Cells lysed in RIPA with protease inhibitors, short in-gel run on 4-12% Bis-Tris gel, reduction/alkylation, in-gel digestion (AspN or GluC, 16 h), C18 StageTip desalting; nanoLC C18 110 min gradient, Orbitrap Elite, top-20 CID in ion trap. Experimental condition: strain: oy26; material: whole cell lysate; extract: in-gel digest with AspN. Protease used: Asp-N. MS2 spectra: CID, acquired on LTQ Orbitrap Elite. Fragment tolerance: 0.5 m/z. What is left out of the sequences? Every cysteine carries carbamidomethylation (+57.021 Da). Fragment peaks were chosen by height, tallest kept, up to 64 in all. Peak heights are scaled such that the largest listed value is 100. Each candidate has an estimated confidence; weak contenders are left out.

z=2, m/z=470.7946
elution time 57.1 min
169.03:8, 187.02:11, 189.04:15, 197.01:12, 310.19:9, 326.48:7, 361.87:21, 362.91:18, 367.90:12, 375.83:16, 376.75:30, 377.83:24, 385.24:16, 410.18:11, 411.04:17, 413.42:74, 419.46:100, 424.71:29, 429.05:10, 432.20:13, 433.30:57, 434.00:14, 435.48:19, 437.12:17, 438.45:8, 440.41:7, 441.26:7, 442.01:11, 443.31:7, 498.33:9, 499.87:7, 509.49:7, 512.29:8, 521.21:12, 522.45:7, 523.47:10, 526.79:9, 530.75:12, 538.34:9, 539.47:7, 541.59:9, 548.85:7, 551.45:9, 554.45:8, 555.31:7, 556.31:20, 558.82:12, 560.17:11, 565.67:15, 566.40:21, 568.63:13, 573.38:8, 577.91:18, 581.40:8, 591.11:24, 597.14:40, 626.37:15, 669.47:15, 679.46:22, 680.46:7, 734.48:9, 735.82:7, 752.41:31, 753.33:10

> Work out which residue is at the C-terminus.
It is glycine (G).

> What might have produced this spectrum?
DAKKLPVIG
Conf.: 99%

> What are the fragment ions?
ion	m/z
b2-H2O	169.03
b2	187.02
y2	189.04
b7++	376.75
y4	385.24
y8++	413.42
b8++	433.30
b4	443.31
y5	498.33
b5-H2O	538.34
b5	556.31
y6	626.37
b7-H2O	734.48
b7	752.41
b7 13C	753.33

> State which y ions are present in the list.
y2, y4, y5, y6 and y8.

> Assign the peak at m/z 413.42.
The ion observed at m/z 413.42 is y8++. It represents the last 8 residues (AKKLPVIG), charge 2+.

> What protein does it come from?
Extragenic suppressor of kinetochore protein 1 (ekc1, O74511), residues 505 to 513.

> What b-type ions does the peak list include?
b2, b4, b5, b7 and b8.